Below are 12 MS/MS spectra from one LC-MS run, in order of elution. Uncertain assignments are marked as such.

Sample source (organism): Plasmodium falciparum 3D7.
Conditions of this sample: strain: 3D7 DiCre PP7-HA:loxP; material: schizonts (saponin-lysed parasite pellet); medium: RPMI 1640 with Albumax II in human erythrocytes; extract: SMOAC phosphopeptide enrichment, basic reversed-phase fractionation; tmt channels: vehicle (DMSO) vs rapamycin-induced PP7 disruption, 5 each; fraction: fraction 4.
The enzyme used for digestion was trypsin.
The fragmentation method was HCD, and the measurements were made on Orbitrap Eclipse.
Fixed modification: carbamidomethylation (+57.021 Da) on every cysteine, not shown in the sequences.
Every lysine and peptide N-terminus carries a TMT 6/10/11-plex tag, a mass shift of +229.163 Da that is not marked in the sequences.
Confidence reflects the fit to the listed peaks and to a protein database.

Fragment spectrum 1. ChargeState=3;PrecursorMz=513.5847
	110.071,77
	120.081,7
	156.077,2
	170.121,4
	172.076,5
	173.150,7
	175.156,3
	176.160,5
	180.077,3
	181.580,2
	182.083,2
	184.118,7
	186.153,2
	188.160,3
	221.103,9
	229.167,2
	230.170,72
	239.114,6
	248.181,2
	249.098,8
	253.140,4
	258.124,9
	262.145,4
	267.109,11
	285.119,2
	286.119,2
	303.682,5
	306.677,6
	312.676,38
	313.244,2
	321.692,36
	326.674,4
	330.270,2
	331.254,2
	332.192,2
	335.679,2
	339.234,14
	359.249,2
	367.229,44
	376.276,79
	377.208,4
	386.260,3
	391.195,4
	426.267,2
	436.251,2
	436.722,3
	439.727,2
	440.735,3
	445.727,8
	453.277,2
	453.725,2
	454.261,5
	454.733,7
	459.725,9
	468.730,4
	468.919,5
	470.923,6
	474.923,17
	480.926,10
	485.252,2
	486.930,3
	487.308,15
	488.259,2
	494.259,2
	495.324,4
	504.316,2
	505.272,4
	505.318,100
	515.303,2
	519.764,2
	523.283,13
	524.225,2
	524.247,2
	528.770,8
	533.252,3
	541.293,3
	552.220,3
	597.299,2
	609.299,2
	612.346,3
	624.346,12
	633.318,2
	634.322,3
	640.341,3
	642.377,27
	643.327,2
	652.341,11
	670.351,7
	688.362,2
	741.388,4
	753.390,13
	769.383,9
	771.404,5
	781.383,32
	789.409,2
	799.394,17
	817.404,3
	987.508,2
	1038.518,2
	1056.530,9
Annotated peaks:
376.276	y1
505.318	y2
642.377	y3
321.692	y3++
367.229	b1
184.118	b1++
454.261	b2
359.249	y1-NH3
487.308	y2-H2O
377.208	y4-H2O++
987.508	y6-H3PO4
494.259	y6-H3PO4++
436.251	b2-H2O
523.283	b3-H3PO4
262.145	b3-H3PO4++
670.351	b4-H3PO4
335.679	b4-H3PO4++
799.394	b5-H3PO4
468.730	b6-H3PO4++
533.252	b7-H3PO4++
339.234	a1
426.267	a2
480.926	precursor-H3PO4+++
239.114	int(EH-CO)
249.098	int(EH-H2O)
267.109	int(EH)
110.071	imm(H)
120.081	imm(F)
230.170	intact tag
ID: HSS[Phospho]FEHEK, probability 99%

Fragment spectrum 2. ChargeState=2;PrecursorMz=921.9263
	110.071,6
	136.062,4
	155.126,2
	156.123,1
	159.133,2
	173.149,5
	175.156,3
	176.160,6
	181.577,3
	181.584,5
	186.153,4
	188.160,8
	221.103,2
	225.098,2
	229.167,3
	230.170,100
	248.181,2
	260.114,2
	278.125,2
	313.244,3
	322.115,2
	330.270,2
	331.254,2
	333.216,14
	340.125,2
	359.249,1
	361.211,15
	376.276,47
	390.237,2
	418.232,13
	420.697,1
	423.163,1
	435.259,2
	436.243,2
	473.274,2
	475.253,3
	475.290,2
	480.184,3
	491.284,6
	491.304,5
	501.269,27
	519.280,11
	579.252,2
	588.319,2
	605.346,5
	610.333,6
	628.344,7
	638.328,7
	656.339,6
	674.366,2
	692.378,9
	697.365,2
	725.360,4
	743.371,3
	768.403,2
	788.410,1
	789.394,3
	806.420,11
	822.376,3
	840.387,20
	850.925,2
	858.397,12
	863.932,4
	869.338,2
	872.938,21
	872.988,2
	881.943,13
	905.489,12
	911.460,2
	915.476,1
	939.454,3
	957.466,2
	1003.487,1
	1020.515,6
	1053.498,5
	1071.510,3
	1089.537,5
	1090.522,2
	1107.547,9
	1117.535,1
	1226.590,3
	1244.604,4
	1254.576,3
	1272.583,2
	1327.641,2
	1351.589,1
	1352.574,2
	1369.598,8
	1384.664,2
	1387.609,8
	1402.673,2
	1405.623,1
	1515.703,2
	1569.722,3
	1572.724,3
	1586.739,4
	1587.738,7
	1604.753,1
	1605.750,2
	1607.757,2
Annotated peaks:
376.276	y1
491.304	y2
605.346	y3
692.378	y4
806.420	y5
905.489	y6
1020.515	y7
361.211	b1
418.232	b2
519.280	b3
656.339	b4
359.249	y1-NH3
588.319	y3-NH3
674.366	y4-H2O
788.410	y5-H2O
789.394	y5-NH3
1003.487	y7-NH3
1089.537	y8-H3PO4
1226.590	y9-H3PO4
1327.641	y10-H3PO4
1384.664	y11-H3PO4
501.269	b3-H2O
638.328	b4-H2O
725.360	b5-H3PO4
840.387	b6-H3PO4
420.697	b6-H3PO4++
939.454	b7-H3PO4
1053.498	b8-H3PO4
1254.576	b10-H3PO4
1369.598	b11-H3PO4
333.216	a1
390.237	a2
491.284	a3
628.344	a4
872.938	precursor-H3PO4++
110.071	imm(H)
230.170	intact tag
ID: MGTHS[Phospho]DVNSNDK, probability 55%; alternatively MGT[Phospho]HSDVNSNDK, probability 40%
Positional isomers that this scan does not fully resolve.

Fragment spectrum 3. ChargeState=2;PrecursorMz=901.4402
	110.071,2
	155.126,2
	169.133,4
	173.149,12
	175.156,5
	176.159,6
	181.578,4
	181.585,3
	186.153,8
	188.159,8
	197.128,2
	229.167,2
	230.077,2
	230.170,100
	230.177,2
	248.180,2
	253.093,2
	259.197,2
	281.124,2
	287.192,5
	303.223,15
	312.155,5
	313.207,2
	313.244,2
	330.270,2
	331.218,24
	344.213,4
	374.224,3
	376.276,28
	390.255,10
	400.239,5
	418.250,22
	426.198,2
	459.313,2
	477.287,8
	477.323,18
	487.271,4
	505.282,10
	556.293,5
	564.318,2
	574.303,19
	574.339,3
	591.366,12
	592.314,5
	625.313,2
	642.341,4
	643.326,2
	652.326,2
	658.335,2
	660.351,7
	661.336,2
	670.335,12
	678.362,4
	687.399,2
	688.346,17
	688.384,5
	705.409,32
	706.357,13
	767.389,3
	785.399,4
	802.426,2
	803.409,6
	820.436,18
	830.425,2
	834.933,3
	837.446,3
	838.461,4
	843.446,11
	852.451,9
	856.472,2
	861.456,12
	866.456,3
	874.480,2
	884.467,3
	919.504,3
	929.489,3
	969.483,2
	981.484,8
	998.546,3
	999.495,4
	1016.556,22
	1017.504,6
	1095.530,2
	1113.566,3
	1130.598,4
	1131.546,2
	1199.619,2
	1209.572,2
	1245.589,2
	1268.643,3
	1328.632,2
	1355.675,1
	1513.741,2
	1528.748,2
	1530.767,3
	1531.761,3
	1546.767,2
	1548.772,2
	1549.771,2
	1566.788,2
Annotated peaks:
376.276	y1
477.323	y2
591.366	y3
705.409	y4
820.436	y5
919.504	y6
1016.556	y7
1130.598	y8
331.218	b1
418.250	b2
505.282	b3
459.313	y2-H2O
574.339	y3-NH3
687.399	y4-H2O
688.384	y4-NH3
802.426	y5-H2O
803.409	y5-NH3
998.546	y7-H2O
1113.566	y8-NH3
1199.619	y9-H3PO4
400.239	b2-H2O
487.271	b3-H2O
574.303	b4-H3PO4
688.346	b5-H3PO4
785.399	b6-H3PO4
884.467	b7-H3PO4
999.495	b8-H3PO4
1328.632	b11-H3PO4
303.223	a1
390.255	a2
477.287	a3
852.451	precursor-H3PO4++
169.133	int(PV-CO)
197.128	int(PV)
230.077	int(DN)
312.155	int(PVD)
426.198	int(NPVD)
230.170	intact tag
ID: TSSS[Phospho]NPVDNNTK, probability 98%

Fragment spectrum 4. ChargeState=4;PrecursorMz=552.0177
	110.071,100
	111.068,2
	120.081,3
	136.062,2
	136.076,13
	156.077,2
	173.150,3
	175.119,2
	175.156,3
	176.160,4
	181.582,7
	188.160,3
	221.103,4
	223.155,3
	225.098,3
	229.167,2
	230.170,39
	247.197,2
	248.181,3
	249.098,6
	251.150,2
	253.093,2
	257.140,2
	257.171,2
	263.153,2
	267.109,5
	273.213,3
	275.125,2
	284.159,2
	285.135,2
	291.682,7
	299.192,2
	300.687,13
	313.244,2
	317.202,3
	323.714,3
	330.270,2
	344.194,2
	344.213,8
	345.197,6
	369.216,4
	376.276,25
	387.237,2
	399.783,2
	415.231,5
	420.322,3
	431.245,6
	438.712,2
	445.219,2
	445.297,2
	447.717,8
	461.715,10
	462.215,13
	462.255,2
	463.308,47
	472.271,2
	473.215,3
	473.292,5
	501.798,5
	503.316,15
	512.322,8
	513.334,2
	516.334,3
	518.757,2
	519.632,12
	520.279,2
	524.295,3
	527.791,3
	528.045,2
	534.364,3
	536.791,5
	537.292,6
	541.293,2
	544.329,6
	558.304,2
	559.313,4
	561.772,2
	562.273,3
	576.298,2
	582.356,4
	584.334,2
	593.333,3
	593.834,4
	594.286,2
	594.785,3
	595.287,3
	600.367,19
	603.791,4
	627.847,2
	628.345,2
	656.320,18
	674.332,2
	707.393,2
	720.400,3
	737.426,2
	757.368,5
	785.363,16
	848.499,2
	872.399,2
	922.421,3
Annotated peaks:
376.276	y1
463.308	y2
600.367	y3
300.687	y3++
737.426	y4
369.216	y4++
536.791	y7++
593.333	y8++
344.213	b1
472.271	b2
445.297	y2-H2O
223.155	y2-H2O++
582.356	y3-H2O
291.682	y3-H2O++
720.400	y4-NH3
541.293	b3-H3PO4
656.320	b4-H3PO4
785.363	b5-H3PO4
922.421	b6-H3PO4
461.715	b6-H3PO4++
561.772	b8-H3PO4++
225.098	int(HS)
249.098	int(EH-H2O)
251.150	int(HI)
257.140	int(FH-CO)
267.109	int(EH)
275.125	int(HH)
285.135	int(FH)
473.215	int(STFH)
110.071	imm(H)
120.081	imm(F)
230.170	intact tag
537.292	y7++ 13C
562.273	b8-H3PO4++ 13C
593.834	y8++ 13C
ID: NQS[Phospho]DEHISTFHHSK, probability 99%

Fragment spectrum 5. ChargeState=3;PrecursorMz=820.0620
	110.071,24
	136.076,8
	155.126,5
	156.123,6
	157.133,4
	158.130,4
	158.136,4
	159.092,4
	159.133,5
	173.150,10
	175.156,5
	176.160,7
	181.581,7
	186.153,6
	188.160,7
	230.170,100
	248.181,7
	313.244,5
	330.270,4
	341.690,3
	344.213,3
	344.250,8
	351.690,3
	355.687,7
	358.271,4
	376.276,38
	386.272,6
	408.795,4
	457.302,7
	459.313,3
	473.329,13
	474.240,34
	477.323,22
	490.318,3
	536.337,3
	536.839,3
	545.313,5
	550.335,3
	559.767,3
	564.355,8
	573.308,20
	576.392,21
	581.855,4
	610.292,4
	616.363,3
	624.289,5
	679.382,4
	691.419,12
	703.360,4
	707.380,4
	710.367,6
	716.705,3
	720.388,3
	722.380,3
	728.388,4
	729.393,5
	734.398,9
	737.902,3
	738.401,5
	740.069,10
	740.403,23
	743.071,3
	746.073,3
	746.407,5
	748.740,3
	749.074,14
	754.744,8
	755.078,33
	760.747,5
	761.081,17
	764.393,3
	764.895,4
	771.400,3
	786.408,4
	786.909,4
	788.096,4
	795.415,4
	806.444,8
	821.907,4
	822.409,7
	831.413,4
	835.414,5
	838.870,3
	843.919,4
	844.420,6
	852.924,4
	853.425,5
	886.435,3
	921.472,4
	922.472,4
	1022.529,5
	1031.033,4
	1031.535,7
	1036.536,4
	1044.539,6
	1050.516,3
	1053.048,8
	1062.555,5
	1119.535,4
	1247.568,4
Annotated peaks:
376.276	y1
477.323	y2
576.392	y3
691.419	y4
806.444	y5
921.472	y6
1050.516	y7
386.272	b1
459.313	y2-H2O
1119.535	y8-H3PO4
457.302	b4-H3PO4++
230.170	intact tag
ID: RKTS[Phospho]TES[Phospho]EDDDVTK, probability 60%; alternatively RKT[Phospho]STES[Phospho]EDDDVTK, probability 20%; alternatively RKTS[Phospho]T[Phospho]ESEDDDVTK, probability 10%
Positional isomers that this scan does not fully resolve.

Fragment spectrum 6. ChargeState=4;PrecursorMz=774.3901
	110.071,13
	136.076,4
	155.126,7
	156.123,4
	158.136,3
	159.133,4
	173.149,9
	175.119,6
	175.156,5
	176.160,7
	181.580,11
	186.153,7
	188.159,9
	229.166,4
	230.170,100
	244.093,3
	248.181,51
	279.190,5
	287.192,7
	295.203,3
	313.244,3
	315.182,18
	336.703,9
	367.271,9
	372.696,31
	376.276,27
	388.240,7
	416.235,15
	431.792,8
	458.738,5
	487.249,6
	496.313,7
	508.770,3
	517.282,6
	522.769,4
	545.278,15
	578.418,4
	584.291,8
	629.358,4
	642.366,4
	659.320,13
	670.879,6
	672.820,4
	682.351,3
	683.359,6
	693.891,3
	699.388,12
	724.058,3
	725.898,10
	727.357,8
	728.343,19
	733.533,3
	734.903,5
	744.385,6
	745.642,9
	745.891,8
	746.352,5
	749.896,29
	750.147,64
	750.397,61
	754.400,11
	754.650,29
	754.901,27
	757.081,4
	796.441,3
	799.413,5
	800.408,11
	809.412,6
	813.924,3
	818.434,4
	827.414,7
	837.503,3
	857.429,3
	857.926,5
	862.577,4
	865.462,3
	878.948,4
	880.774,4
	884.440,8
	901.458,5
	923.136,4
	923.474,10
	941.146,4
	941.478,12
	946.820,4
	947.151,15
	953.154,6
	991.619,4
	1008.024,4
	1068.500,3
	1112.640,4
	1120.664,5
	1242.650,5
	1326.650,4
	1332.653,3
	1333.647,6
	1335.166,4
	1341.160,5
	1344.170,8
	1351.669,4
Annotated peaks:
376.276	y1
733.533	y2
367.271	y2++
862.577	y3
431.792	y3++
991.619	y4
496.313	y4++
1120.664	y5
642.366	y6++
699.388	y7++
813.924	y9++
724.058	y12+++
757.081	y13+++
287.192	b1
416.235	b2
545.278	b3
659.320	b4
728.343	b5-H3PO4
827.414	b6-H3PO4
884.440	b7-H3PO4
800.408	b11-H3PO4++
857.429	b12-H3PO4++
388.240	a2
517.282	a3
749.896	precursor-H3PO4++++
136.076	imm(Y)
230.170	intact tag
750.147	precursor-H3PO4++++ 13C
750.397	precursor-H3PO4++++ 13C2
857.926	b12-H3PO4++ 13C
ID: GEENS[Phospho]VGKENDNYEEEKK, probability 98%

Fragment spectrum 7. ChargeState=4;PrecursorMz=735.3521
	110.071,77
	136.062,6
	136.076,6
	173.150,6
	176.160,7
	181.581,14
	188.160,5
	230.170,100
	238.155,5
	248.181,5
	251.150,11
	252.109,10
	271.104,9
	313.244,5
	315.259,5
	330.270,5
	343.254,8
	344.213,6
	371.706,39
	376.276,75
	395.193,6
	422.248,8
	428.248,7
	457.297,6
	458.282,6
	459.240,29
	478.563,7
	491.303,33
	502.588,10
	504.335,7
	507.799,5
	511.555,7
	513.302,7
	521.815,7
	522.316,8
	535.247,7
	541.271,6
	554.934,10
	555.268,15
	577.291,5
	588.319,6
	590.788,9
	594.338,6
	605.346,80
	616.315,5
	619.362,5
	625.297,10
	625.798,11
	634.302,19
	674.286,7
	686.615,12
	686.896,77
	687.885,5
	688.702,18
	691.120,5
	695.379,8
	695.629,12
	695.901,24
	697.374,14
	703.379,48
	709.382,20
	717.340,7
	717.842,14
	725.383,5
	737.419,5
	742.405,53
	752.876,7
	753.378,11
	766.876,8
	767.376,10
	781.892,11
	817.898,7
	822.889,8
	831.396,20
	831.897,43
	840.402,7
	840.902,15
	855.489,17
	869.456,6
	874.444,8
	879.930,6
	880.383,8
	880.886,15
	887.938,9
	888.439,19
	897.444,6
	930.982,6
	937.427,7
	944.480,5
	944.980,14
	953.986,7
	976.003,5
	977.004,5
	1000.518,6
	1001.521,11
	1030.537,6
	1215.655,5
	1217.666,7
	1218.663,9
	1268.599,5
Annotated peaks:
376.276	y1
491.303	y2
605.346	y3
742.405	y4
371.706	y4++
855.489	y5
428.248	y5++
344.213	b1
459.240	b2
588.319	y3-NH3
725.383	y4-NH3
555.268	b8-H3PO4++
590.788	b9-H3PO4++
674.286	b10-H3PO4++
880.383	b14-H3PO4++
110.071	imm(H)
230.170	intact tag
880.886	b14-H3PO4++ 13C
ID: NDSRNSS[Phospho]HAS[Phospho]PSVELLLHNDK, probability 35%; alternatively NDS[Phospho]RNSSHAS[Phospho]PSVELLLHNDK, probability 20%; alternatively NDSRNS[Phospho]SHAS[Phospho]PSVELLLHNDK, probability 20%; alternatively NDSRNSS[Phospho]HASPS[Phospho]VELLLHNDK, probability 10%; alternatively something else, probability 15%
Positional isomers that this scan does not fully resolve.

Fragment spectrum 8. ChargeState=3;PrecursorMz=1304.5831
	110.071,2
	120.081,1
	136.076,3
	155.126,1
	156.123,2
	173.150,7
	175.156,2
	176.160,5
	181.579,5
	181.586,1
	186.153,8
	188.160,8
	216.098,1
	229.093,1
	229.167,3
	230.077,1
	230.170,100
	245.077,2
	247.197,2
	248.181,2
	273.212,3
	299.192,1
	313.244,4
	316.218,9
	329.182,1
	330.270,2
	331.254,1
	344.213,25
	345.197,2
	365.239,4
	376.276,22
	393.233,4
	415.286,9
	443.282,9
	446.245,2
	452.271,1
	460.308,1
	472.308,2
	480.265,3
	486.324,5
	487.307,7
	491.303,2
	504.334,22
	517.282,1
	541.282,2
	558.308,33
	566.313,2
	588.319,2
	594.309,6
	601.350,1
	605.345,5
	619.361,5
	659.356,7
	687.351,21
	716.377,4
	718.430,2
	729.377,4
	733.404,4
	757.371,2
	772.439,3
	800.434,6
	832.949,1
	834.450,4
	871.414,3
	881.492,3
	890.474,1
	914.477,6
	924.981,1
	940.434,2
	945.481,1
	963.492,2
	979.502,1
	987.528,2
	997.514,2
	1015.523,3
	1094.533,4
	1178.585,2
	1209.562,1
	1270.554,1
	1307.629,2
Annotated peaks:
376.276	y1
504.334	y2
619.361	y3
733.404	y4
834.450	y5
963.492	y6
1094.533	y7
1209.562	y8
344.213	b1
443.282	b2
558.308	b3
687.351	b4
800.434	b5
914.477	b6
1015.523	b7
1178.585	b8
1307.629	b9
832.949	b10++
486.324	y2-H2O
487.307	y2-NH3
601.350	y3-H2O
716.377	y4-NH3
945.481	y6-H2O
541.282	b3-NH3
997.514	b7-H2O
316.218	a1
415.286	a2
659.356	a4
772.439	a5
987.528	a7
216.098	int(NT)
229.093	int(NN)
230.077	int(ND)
245.077	int(DE)
329.182	int(INT)
472.308	int(KN)
120.081	imm(F)
136.076	imm(Y)
230.170	intact tag
ID: NVDEINTYEKNS[Phospho]TFS[Phospho]NNNDMETNDQK, probability 45%; alternatively NVDEINTYEKNS[Phospho]T[Phospho]FSNNNDMETNDQK, probability 30%; alternatively NVDEINTYEKNST[Phospho]FS[Phospho]NNNDMETNDQK, probability 25%
Positional isomers that this scan does not fully resolve.

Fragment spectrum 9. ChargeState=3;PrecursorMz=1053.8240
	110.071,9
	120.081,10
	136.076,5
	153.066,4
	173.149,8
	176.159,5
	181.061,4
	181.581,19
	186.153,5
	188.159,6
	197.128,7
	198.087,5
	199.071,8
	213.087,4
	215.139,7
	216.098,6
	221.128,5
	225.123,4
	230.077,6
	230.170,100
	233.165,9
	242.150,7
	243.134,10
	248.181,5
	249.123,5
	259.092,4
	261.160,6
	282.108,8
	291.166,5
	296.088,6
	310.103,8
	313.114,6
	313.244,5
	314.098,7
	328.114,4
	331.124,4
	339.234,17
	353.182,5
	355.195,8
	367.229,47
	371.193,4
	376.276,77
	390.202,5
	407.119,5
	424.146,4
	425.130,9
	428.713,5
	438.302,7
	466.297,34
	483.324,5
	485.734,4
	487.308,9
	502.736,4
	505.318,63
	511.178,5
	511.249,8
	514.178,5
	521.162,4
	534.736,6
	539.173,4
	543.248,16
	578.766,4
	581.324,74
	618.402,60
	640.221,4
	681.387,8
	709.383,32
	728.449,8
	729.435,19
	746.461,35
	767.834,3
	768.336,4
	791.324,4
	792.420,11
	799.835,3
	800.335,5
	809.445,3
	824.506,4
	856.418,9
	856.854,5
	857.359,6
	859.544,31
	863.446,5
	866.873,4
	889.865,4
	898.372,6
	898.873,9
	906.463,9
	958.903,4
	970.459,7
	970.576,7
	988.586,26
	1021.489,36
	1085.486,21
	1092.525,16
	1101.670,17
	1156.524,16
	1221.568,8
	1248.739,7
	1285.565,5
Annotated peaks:
376.276	y1
505.318	y2
618.402	y3
746.461	y4
859.544	y5
988.586	y6
1101.670	y7
1248.739	y8
367.229	b1
466.297	b2
581.324	b3
291.166	b3++
709.383	b4
355.195	b4++
856.418	b5
428.713	b5++
970.459	b6
485.734	b6++
1085.486	b7
543.248	b7++
1156.524	b8
578.766	b8++
1285.565	b9
487.308	y2-H2O
728.449	y4-H2O
729.435	y4-NH3
970.576	y6-H2O
792.420	b5-CH4SO
906.463	b6-CH4SO
1021.489	b7-CH4SO
534.736	b7-NH3++
1092.525	b8-CH4SO
1221.568	b9-CH4SO
799.835	b12-H3PO4++
856.854	b13-H3PO4++
339.234	a1
438.302	a2
681.387	a4
198.087	int(NT-H2O)
215.139	int(LE-CO)
216.098	int(NT)
221.128	int(TF-CO)
225.123	int(LE-H2O)
230.077	int(ND)
233.165	int(FL-CO)
242.150	int(LQ)
243.134	int(LE)
249.123	int(TF)
261.160	int(FL)
313.114	int(DNT-H2O)
331.124	int(DNT)
353.182	int(ELQ-H2O)
371.193	int(ELQ)
390.202	int(FLE)
110.071	imm(H)
120.081	imm(F)
230.170	intact tag
800.335	b12-H3PO4++ 13C
857.359	b13-H3PO4++ 13C
ID: HVDQM[Oxidation]NDAES[Phospho]EDNTFLELQLEK, probability 98%

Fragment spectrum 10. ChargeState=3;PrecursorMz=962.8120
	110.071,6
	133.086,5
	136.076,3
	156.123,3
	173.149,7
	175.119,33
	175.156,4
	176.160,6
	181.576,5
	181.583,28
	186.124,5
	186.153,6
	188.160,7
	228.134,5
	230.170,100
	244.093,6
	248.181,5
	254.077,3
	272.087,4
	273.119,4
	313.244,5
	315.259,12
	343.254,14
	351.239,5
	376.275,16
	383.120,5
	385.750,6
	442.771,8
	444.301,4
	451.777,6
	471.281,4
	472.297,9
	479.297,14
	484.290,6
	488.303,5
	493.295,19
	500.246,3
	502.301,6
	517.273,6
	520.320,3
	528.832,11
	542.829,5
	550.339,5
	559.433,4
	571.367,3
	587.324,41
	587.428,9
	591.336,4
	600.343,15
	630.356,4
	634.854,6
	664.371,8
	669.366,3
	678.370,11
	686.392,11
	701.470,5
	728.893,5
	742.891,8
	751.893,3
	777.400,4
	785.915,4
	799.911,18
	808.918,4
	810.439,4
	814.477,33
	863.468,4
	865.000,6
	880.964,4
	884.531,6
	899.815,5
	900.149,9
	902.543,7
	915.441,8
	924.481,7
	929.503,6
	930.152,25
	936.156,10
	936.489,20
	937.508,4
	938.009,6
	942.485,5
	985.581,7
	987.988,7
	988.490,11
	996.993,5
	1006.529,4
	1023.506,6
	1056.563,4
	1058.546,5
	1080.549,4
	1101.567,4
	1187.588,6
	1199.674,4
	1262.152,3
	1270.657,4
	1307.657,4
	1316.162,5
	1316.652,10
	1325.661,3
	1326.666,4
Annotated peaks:
175.119	y1
517.273	y4
630.356	y5
814.477	y7
929.503	y8
1058.546	y9
1187.588	y10
880.964	y13++
937.508	y14++
343.254	b1
472.297	b2
587.324	b3
686.392	b4
273.119	y2-NH3
500.246	y4-NH3
1101.567	y17-H3PO4++
915.441	b6-H3PO4
987.988	b13-H3PO4++
1023.506	b14-H3PO4++
1307.657	b19-H3PO4++
315.259	a1
444.301	a2
930.152	precursor-H3PO4+++
230.170	intact tag
938.009	y14++ 13C
988.490	b13-H3PO4++ 13C
ID: IEDVCS[Phospho]LSKEEEDALINIDR, probability 98%

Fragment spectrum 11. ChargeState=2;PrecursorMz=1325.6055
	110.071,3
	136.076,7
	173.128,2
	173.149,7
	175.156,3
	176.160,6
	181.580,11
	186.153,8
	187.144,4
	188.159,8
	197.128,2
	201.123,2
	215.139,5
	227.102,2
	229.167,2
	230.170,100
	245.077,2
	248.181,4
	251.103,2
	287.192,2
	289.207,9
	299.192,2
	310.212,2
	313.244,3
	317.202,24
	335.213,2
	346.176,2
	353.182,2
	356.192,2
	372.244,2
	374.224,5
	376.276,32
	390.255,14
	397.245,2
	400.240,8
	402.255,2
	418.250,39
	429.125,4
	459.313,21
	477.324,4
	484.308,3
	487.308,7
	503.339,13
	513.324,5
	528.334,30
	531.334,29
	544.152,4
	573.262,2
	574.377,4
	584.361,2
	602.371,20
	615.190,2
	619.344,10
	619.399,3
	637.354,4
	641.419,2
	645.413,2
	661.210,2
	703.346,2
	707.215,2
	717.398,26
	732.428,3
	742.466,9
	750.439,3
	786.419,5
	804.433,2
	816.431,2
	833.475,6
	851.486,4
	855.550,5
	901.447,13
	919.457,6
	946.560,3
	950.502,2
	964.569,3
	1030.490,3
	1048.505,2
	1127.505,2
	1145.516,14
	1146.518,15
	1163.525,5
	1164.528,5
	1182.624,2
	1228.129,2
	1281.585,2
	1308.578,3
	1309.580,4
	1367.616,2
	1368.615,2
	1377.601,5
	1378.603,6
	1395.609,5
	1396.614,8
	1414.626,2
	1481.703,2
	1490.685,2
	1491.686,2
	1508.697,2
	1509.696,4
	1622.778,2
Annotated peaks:
376.276	y1
477.324	y2
637.354	y3
750.439	y4
317.202	b1
418.250	b2
531.334	b3
602.371	b4
717.398	b5
804.433	b6
919.457	b7
1048.505	b8
1163.525	b9
459.313	y2-H2O
619.344	y3-H2O
732.428	y4-H2O
833.475	y5-H3PO4
946.560	y6-H3PO4
400.240	b2-H2O
513.324	b3-H2O
584.361	b4-H2O
786.419	b6-H2O
901.447	b7-H2O
1030.490	b8-H2O
1145.516	b9-H2O
1308.578	b10-H2O
1395.609	b11-H3PO4
1508.697	b12-H3PO4
289.207	a1
390.255	a2
503.339	a3
574.377	a4
187.144	int(TL-CO)
197.128	int(TL-H2O)
215.139	int(TL)
245.077	int(DE)
136.076	imm(Y)
230.170	intact tag
1146.518	b9-H2O 13C
1164.528	b9 13C
1309.580	b10-H2O 13C
1396.614	b11-H3PO4 13C
ID: STLADSDEDYS[Phospho]IIT[Phospho]LCTK, probability 80%; alternatively STLADSDEDY[Phospho]S[Phospho]IITLCTK, probability 15%
Positional isomers that this scan does not fully resolve.

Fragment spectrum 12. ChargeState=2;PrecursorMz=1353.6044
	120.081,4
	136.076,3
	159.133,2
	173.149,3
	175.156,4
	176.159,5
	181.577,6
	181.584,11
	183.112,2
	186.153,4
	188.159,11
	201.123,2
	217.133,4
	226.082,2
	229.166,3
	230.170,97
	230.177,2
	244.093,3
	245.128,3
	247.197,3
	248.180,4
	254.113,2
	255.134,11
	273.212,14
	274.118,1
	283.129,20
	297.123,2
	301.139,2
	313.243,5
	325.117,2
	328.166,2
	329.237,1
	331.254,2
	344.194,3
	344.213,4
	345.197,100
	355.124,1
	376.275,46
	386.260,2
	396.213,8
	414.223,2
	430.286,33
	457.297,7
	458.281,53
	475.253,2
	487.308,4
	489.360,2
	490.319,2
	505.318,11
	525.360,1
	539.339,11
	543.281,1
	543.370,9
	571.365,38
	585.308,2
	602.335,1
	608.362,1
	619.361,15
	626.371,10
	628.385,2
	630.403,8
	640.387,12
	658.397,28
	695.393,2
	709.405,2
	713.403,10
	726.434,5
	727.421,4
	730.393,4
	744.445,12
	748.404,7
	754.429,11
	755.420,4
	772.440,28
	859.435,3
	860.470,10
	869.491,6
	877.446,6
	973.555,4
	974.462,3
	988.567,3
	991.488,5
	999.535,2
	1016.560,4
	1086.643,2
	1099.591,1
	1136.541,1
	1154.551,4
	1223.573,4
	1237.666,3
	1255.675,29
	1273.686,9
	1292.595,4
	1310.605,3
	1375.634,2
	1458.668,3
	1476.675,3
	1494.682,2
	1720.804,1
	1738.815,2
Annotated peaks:
376.275	y1
505.318	y2
619.361	y3
748.404	y4
877.446	y5
991.488	y6
1154.551	y7
345.197	b1
458.281	b2
571.365	b3
658.397	b4
772.440	b5
869.491	b6
1016.560	b7
487.308	y2-H2O
602.335	y3-NH3
730.393	y4-H2O
859.435	y5-H2O
974.462	y6-NH3
1136.541	y7-H2O
1223.573	y8-H3PO4
1310.605	y9-H3PO4
640.387	b4-H2O
754.429	b5-H2O
755.420	b5-NH3
999.535	b7-NH3
1099.591	b8-H3PO4
430.286	a2
543.370	a3
630.403	a4
744.445	a5
988.567	a7
183.112	int(LS-H2O)
201.123	int(LS)
217.133	int(PF-CO)
226.082	int(NE-H2O)
244.093	int(NE)
245.128	int(PF)
120.081	imm(F)
136.076	imm(Y)
230.170	intact tag
ID: DILSNPFT[Phospho]TSS[Phospho]YNEENEK, probability 50%; alternatively DILSNPFT[Phospho]TS[Phospho]SYNEENEK, probability 15%; alternatively DILSNPFTT[Phospho]SS[Phospho]YNEENEK, probability 15%; alternatively DILSNPFTT[Phospho]S[Phospho]SYNEENEK, probability 5%
Positional isomers that this scan does not fully resolve.